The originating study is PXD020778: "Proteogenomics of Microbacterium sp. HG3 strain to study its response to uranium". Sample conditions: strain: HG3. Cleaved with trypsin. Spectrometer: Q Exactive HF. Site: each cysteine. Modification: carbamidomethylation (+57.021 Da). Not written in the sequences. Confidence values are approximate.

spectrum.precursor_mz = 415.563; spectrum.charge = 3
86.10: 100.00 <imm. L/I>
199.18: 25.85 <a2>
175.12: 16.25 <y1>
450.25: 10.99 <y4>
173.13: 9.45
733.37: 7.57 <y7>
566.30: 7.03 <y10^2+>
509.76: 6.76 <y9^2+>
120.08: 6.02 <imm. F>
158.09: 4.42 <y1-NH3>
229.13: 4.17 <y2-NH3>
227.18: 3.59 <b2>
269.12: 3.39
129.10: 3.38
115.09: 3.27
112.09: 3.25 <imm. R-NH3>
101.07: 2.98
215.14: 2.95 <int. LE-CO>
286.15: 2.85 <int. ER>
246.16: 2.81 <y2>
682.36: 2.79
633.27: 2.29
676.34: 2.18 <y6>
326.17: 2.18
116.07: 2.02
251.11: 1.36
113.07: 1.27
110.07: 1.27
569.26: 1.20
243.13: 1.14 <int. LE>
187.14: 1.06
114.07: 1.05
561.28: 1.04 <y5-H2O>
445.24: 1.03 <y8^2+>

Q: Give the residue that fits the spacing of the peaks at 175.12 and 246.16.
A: Subtraction gives 71.04, which matches the residue mass of alanine (A) (71.04).

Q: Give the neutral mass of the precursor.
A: Multiplying (m/z − 1.00728) by 3 gives a neutral mass of 1243.667 Da.

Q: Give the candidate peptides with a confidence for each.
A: LLERGPEGFAR
Est. probability: 99%

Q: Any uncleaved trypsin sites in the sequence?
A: 1, on the C-terminal side of R4.

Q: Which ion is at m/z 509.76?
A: Peak at m/z 509.76, assigned y9^2+: the last 9 residues (ERGPEGFAR), charge 2+.

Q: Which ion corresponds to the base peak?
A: m/z 86.10 = imm. L/I; the immonium ion of leucine or isoleucine.

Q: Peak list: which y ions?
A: y1, y2, y4, y6, y7, y8, y9 and y10.